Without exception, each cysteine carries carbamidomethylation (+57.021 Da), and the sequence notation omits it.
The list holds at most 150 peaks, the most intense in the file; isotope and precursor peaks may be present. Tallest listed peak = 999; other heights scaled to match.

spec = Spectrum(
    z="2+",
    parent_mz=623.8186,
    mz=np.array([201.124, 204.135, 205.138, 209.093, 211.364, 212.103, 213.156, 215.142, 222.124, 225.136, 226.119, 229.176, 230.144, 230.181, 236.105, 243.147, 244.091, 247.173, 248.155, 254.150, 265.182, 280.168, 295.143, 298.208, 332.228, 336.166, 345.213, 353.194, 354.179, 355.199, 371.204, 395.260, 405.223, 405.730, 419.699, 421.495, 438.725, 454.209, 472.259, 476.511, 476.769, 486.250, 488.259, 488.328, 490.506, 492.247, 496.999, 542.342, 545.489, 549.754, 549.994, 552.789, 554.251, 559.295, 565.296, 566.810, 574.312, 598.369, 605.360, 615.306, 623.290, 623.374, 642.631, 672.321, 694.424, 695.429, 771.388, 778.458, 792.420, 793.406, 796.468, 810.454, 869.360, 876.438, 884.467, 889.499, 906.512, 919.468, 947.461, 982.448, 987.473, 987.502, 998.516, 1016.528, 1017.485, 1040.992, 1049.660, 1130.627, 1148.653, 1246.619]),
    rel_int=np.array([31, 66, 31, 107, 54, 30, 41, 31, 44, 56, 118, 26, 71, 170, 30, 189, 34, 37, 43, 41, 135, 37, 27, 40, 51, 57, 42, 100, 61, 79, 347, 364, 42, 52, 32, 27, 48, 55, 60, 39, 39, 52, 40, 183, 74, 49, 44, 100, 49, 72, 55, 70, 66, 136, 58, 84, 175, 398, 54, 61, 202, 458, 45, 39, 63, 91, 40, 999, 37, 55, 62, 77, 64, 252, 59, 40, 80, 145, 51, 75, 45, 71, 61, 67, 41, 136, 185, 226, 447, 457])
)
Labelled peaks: y5 = 598.369; y7 = 876.438; y7++ = 438.725; y9++ = 566.810; b2 = 243.147; b3 = 371.204; y7-H3PO4 = 778.458; y8-H3PO4 = 906.512; y8-NH3 = 987.473; b2-H2O = 225.136; b2-NH3 = 226.119; b3-H2O = 353.194; b3-NH3 = 354.179; parent-NH3++ = 615.306
Leading candidate: NKQPT[+79.9663]PVNIR
Reliability: 0.90
Mods: phosphorylation on T5
Chemical formula: C50H88N17O18P
Theoretical neutral mass: 1245.6231 Da
Precursor mass error: -0.4 ppm
Bonds covered: 4 of 9
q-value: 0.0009
Source protein: Chromatin target of PRMT1 protein (CHTOP, Q9Y3Y2)
Order taken from the database: P4-T5, P6-R10

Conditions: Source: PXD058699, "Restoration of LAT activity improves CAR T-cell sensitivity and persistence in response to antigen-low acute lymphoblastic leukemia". The sample analysed here came from Homo sapiens. The sample was digested using trypsin. Analysis was carried out on Q Exactive HF-X. Multiply charged fragments may be listed at their singly charged m/z, since the data were charge-deconvoluted.